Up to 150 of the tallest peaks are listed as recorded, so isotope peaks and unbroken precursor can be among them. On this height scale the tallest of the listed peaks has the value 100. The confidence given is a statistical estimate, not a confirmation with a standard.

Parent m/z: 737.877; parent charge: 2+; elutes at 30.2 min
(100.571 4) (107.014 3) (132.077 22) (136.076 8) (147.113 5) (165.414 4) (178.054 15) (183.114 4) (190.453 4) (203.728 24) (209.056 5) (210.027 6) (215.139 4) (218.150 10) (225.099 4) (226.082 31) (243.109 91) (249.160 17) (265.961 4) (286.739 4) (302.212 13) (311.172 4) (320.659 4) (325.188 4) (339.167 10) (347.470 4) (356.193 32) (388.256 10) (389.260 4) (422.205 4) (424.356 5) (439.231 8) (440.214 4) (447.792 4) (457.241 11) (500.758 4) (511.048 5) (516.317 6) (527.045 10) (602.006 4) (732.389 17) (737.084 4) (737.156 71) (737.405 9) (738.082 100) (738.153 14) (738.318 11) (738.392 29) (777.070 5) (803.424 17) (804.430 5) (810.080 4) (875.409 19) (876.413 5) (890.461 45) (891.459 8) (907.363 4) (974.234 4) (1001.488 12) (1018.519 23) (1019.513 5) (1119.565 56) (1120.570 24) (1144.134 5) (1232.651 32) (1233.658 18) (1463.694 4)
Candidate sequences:
1) NQLTQSASEQGLAK (0.99)
PTMs: none | Calculated monoisotopic mass: 1473.7423 Da | Intensity explained: 51% | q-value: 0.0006 | Neutral mass: 1473.739 Da | Specificity: one end was not made by the enzyme | Order not fixed by the main ion series: N1-Q2, S8-E9, G11-L12
Fragment assignments:
ion	m/z
y1	147.113
internal LT	215.139
y2	218.150
b2-H2O	225.099
b2-NH3	226.082
b2	243.109
b3-NH3	339.167
b3	356.193
y4	388.256
y4 M+1	389.260
b4-H2O	439.231
b4-NH3	440.214
b4	457.241
y10-H2O 2+	500.758
y5	516.317
y7	732.389
y8	803.424
y8 M+1	804.430
y9	890.461
y9 M+1	891.459
y10-NH3	1001.488
y10	1018.519
y10 M+1	1019.513
y11	1119.565
y11 M+1	1120.570
y12	1232.651
y12 M+1	1233.658

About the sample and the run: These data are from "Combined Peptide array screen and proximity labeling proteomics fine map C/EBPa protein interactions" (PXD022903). The sample under study is from Homo sapiens. Experimental condition: strain: NB4; material: cells; extract: neutravidin pulldown of biotinylated proteins; method: BioID, label-free DDA, Q Exactive HF-X. The digesting enzyme was trypsin. Ion dissociation was performed by HCD.